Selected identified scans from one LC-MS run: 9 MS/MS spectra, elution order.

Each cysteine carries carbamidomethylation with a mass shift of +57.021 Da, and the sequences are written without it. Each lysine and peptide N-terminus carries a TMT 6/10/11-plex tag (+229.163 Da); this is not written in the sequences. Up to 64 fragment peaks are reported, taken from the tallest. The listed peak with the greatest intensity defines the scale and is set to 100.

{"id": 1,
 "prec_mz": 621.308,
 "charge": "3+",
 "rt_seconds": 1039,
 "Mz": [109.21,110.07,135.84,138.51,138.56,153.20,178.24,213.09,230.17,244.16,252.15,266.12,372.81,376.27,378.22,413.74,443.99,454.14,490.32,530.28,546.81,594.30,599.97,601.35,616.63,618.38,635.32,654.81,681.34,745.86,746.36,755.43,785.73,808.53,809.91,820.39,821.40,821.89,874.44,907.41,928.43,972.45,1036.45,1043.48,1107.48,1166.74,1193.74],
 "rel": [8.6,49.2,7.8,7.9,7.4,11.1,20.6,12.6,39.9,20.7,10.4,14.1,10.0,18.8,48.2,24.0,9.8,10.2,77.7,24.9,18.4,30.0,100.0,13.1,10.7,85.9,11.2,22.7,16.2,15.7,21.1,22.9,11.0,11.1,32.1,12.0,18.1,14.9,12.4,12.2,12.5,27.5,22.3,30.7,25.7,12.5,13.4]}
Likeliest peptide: GQDM[Oxidation]ETEAHQNK
Reliability: very strong
Share of listed intensity explained: 58%
Order not shown by the fragments: G1-D3, M4-T6
Peak labels:
ion	m/z
imm(H)	110.07
tag ion	230.17
y1	376.27
y4++	378.22
y5++	413.74
y2	490.32
b3	530.28
p-CH4SO+++	599.97
y3-NH3	601.35
y3	618.38
y4	755.43
b6	907.41
b7-CH4SO	972.45
b7	1036.45
b8-CH4SO	1043.48
b8	1107.48

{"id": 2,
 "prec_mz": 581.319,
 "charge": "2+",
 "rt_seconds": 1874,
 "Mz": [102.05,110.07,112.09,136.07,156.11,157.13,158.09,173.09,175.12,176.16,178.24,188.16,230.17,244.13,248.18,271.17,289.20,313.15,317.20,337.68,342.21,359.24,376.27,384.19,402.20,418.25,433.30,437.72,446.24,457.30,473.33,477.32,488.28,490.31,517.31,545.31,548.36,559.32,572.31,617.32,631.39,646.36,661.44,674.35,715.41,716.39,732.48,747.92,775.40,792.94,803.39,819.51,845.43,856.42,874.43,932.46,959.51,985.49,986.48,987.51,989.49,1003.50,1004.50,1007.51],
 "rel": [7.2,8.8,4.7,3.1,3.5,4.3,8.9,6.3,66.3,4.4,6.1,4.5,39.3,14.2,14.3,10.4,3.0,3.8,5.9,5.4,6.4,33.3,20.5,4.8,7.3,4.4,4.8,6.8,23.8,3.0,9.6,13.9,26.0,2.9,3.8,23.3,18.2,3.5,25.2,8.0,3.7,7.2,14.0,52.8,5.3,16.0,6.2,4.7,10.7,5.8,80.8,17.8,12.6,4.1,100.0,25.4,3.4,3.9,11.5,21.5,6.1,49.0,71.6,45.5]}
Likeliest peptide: SEVEEAIR
Reliability: very strong
Share of listed intensity explained: 58%
Order not shown by the fragments: none
Peak labels:
ion	m/z
imm(E)	102.05
imm(R-NH3)	112.09
y1-NH3	158.09
y1	175.12
tag ion	230.17
y2-NH3	271.17
a1	289.20
b1	317.20
y3-NH3	342.21
y3	359.24
a2	418.25
b2	446.24
y4	488.28
a3	517.31
b3	545.31
p-H2O++	572.31
y5	617.32
a4	646.36
b4	674.35
y6	716.39
a5	775.40
b5	803.39
y7	845.43
b6-H2O	856.42
b6	874.43
a7	959.51
b7	987.51

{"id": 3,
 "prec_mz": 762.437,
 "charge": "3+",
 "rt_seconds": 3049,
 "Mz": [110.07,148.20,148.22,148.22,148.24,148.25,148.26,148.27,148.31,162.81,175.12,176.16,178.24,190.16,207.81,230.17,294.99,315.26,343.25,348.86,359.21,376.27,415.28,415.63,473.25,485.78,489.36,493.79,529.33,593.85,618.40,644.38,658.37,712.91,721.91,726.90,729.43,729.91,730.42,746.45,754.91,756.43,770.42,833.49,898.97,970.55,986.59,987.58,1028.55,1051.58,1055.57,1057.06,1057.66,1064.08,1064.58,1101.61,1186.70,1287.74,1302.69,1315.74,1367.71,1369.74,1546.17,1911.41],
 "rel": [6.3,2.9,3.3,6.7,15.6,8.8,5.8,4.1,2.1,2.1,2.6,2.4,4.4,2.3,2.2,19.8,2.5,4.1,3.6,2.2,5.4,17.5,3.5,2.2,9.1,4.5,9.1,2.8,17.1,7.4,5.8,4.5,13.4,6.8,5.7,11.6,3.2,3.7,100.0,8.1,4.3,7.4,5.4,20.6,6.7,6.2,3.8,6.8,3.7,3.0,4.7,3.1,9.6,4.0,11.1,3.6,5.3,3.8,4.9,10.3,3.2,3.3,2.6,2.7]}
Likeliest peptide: LKELDEEHSQELK
Reliability: very strong
Share of listed intensity explained: 43%
Order not shown by the fragments: K2-E3, L4-D5
Peak labels:
ion	m/z
imm(H)	110.07
tag ion	230.17
a1	315.26
b1	343.25
y1	376.27
b3++	415.28
y6++	485.78
y2	489.36
b5++	529.33
b6++	593.85
y3	618.40
b7++	658.37
b8++	726.90
y4-NH3	729.43
y4	746.45
p-H2O+++	756.43
b9++	770.42
y5	833.49
b11++	898.97
y6	970.55
b5	1057.66
b6	1186.70
b7	1315.74

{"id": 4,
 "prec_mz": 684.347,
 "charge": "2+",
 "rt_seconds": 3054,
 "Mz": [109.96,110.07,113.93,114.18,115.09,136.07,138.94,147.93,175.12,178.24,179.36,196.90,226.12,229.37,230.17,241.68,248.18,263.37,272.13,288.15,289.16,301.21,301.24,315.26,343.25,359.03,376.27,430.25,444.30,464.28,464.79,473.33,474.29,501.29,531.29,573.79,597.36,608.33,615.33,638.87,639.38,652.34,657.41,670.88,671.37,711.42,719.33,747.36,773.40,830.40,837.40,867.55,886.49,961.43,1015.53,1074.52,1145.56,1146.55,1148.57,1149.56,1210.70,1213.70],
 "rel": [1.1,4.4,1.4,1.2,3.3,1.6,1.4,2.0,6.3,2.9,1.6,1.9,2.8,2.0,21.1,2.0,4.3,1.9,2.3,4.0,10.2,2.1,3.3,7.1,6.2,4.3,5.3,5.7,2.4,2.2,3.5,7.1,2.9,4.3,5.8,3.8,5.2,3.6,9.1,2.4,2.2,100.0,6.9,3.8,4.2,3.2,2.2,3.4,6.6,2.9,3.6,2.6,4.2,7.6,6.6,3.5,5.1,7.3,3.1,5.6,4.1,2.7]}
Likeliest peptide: LMM[Oxidation]SELENR
Reliability: strong
Share of listed intensity explained: 52%
Order not shown by the fragments: S4-E5, L6-E7
Peak labels:
ion	m/z
y1	175.12
tag ion	230.17
y2-NH3	272.13
y2	289.16
a1	315.26
b1	343.25
b2	474.29
y4	531.29
p-CH4SO++	652.34
y6	747.36
b5-CH4SO	773.40
y7-CH4SO	830.40
b5	837.40
b7-CH4SO	1015.53

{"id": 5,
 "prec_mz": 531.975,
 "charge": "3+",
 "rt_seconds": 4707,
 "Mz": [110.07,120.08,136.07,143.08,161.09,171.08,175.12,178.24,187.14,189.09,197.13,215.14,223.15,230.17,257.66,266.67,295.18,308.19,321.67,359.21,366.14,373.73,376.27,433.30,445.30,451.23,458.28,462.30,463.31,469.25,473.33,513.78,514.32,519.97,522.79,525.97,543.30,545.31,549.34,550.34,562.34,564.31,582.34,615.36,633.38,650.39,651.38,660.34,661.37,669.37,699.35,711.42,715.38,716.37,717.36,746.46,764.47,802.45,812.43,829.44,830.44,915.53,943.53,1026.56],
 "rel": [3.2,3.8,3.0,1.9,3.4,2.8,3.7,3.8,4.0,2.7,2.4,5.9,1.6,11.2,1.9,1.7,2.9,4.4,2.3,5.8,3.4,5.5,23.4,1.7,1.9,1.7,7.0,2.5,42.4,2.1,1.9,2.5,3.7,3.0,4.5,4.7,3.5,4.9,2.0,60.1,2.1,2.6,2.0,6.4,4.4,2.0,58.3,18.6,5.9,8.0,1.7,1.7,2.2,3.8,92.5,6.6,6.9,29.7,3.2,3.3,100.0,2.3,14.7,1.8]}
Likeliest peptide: EVSDGLLTSSK
Reliability: very strong
Share of listed intensity explained: 84%
Order not shown by the fragments: none
Peak labels:
ion	m/z
internal TS-CO	161.09
internal TS-H2O	171.08
internal LT-CO	187.14
internal TS	189.09
internal LT-H2O	197.13
internal LT	215.14
y2-H2O++	223.15
tag ion	230.17
y3-H2O++	266.67
b1	359.21
y5-H2O++	373.73
y1	376.27
y2-H2O	445.30
b2	458.28
y2	463.31
p-H2O+++	525.97
b3	545.31
y3	550.34
y4-H2O	633.38
y4	651.38
b4	660.34
b5-H2O	699.35
b5	717.36
y5-H2O	746.46
y5	764.47
a6	802.45
b6-H2O	812.43
b6	830.44
a7	915.53
b7	943.53
b8-H2O	1026.56

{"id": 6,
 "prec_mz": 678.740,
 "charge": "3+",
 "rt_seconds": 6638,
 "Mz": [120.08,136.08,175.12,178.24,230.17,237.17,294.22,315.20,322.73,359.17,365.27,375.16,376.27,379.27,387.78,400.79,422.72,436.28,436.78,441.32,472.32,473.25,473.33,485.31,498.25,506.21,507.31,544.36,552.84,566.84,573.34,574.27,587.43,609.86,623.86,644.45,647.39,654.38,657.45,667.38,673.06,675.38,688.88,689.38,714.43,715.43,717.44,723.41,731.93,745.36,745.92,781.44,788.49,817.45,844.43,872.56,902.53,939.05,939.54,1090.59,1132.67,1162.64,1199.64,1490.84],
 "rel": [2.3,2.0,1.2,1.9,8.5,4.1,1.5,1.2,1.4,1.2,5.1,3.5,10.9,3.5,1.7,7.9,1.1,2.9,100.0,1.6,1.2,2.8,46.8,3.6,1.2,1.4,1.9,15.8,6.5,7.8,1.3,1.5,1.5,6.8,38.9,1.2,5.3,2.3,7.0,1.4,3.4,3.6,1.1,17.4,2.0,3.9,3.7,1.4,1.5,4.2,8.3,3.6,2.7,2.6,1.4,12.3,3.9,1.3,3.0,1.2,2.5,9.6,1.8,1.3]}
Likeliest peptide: KGLDPYNMLAPK
Reliability: very strong
Share of listed intensity explained: 78%
Order not shown by the fragments: none
Peak labels:
ion	m/z
imm(Y)	136.08
tag ion	230.17
y2++	237.17
b1++	294.22
b2++	322.73
internal NML	359.17
internal PYN	375.16
y1	376.27
b3++	379.27
b4++	436.78
y2	473.33
b5++	485.31
internal PYNM	506.21
y3	544.36
b6++	566.84
b1	587.43
b7++	623.86
b2	644.45
y4	657.45
p-NH3+++	673.06
b8++	689.38
b9++	745.92
b10++	781.44
y5	788.49
b4	872.56
y6	902.53
b6	1132.67
y8	1162.64
b9	1490.84

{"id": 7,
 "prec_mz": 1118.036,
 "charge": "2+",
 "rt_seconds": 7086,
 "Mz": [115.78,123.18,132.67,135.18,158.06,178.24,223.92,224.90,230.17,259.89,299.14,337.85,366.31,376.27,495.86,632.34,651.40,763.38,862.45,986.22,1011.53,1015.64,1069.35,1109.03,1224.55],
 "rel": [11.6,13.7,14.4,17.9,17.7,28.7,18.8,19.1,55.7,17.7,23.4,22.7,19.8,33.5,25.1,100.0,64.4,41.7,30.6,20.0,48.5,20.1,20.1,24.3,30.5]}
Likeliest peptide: SLSDMVCSDTSGDFQK
Reliability: strong
Share of listed intensity explained: 58%
Order not shown by the fragments: S1-D4, C7-D9, T10-D13, F14-Q15
Peak labels:
ion	m/z
tag ion	230.17
y1	376.27
b4	632.34
y3	651.40
b5	763.38
b6	862.45
y7	1011.53
p-H2O++	1109.03
b9	1224.55

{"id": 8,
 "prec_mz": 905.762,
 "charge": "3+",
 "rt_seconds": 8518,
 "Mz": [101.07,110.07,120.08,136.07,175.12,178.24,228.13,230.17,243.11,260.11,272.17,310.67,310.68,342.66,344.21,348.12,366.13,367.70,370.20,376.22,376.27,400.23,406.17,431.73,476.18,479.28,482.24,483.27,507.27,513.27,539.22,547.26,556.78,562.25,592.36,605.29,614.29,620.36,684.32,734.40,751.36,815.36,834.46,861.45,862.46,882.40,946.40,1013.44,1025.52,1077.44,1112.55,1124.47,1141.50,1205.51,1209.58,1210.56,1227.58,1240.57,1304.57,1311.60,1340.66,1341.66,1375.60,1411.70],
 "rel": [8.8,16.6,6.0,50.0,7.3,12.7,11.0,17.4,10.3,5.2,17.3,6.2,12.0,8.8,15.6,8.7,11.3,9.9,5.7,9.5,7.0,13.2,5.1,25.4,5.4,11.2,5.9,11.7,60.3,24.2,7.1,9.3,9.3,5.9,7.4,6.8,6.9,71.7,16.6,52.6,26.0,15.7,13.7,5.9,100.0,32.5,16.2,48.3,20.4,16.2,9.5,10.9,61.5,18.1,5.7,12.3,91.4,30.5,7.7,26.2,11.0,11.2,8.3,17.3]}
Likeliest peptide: NYINQYSDIAVQMMMHM[Oxidation]QPR
Reliability: very strong
Share of listed intensity explained: 86%
Order not shown by the fragments: none
Peak labels:
ion	m/z
imm(Q)	101.07
imm(H)	110.07
imm(Y)	136.07
y1	175.12
internal IN	228.13
tag ion	230.17
internal NQ	243.11
internal QM	260.11
y2	272.17
y5-CH4SO++	310.67
y5++	342.66
b1	344.21
internal YSD-H2O	348.12
internal YSD	366.13
y3	400.23
internal NQY	406.17
a2	479.28
y4-CH4SO	483.27
b2	507.27
y8++	539.22
y4	547.26
a3	592.36
b3	620.36
y5	684.32
b4	734.40
y6-CH4SO	751.36
y6	815.36
a5	834.46
b5	862.46
y7-CH4SO	882.40
y7	946.40
y8-CH4SO	1013.44
b6	1025.52
y8	1077.44
b7	1112.55
y9-CH4SO	1141.50
y9	1205.51
b8-NH3	1210.56
b8	1227.58
y10-CH4SO	1240.57
y10	1304.57
y11-CH4SO	1311.60
b9	1340.66
b9 isotope	1341.66
y11	1375.60
b10	1411.70

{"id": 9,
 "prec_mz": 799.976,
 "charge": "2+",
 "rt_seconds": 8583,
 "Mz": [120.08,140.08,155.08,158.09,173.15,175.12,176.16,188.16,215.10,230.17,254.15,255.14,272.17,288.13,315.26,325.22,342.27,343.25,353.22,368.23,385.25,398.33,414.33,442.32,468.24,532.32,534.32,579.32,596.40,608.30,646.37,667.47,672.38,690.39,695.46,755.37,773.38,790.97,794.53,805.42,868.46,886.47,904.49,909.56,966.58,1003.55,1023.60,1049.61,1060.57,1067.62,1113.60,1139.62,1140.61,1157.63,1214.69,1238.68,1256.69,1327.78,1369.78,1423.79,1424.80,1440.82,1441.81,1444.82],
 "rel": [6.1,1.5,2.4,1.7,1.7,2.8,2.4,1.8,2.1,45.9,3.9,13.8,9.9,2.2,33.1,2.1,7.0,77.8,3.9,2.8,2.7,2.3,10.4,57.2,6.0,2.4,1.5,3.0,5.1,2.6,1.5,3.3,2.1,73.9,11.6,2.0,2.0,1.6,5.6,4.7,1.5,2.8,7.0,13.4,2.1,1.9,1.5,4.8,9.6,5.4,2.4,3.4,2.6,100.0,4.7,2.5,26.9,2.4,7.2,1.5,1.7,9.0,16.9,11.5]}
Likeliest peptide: IVPGVVDGTFLPR
Reliability: very strong
Share of listed intensity explained: 87%
Order not shown by the fragments: none
Peak labels:
ion	m/z
imm(F)	120.08
internal PG	155.08
y1-NH3	158.09
y1	175.12
internal VD	215.10
tag ion	230.17
internal VPG	254.15
y2-NH3	255.14
y2	272.17
a1	315.26
b1	343.25
internal VPGV	353.22
y3-NH3	368.23
y3	385.25
a2	414.33
b2	442.32
internal PGVVD	468.24
y4	532.32
y11++	579.32
b4	596.40
a5	667.47
y6-H2O	672.38
y6	690.39
b5	695.46
p-H2O++	790.97
b6	794.53
y7	805.42
y8	904.49
b7	909.56
b8	966.58
y9	1003.55
b9-H2O	1049.61
y10	1060.57
b9	1067.62
y11-H2O	1139.62
y11-NH3	1140.61
y11	1157.63
b10	1214.69
y12-H2O	1238.68
y12	1256.69
b11	1327.78

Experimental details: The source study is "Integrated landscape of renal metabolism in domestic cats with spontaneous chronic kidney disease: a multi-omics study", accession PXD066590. In terms of species, the sample is from Felis catus. The sample: material: kidney cortex. Protease: trypsin. The spectra were recorded on Orbitrap Fusion Lumos.